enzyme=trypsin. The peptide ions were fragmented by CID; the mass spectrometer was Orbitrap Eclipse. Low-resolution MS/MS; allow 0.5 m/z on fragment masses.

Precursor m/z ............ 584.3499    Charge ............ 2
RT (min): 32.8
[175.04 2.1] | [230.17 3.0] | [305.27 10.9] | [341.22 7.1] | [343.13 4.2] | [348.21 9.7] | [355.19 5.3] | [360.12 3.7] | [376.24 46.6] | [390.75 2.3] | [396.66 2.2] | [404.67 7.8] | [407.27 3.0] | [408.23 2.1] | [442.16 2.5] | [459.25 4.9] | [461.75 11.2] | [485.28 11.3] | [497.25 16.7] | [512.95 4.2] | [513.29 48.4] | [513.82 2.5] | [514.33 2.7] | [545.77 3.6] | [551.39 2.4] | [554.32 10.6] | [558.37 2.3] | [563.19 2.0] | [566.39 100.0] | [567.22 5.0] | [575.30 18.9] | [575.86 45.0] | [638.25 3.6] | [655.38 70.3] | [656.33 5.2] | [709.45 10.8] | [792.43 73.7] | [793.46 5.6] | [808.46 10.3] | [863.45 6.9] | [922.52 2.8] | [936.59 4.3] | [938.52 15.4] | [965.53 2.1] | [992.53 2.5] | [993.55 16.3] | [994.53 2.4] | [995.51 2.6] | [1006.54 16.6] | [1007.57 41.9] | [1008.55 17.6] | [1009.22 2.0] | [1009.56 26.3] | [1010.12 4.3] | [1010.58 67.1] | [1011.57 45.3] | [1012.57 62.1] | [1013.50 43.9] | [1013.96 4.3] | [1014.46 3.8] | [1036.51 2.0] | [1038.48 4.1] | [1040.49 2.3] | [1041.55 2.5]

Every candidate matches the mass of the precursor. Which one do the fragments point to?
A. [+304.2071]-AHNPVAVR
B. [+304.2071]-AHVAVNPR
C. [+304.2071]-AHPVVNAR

C; [+304.2071]-AHPVVNAR. In terms of matched b and y ions, the counts are 8 for A, 9 for B and 18 for C.

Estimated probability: 99%
Peak identities: 175.04 y_1; 360.12 y_3; 459.25 y_4; 230.17 y_4 2+; 558.37 y_5; 655.38 y_6; 792.43 y_7; 376.24 b_1; 513.29 b_2; 709.45 b_4; 808.46 b_5; 922.52 b_6; 461.75 b_6 2+; 993.55 b_7; 497.25 b_7 2+; 343.13 y_3-NH3; 442.16 y_4-NH3; 638.25 y_6-NH3; 348.21 a_1; 485.28 a_2; 965.53 a_7; 575.30 precursor-H2O 2+; 656.33 y_6 iso1; 793.46 y_7 iso1; 994.53 b_7 iso1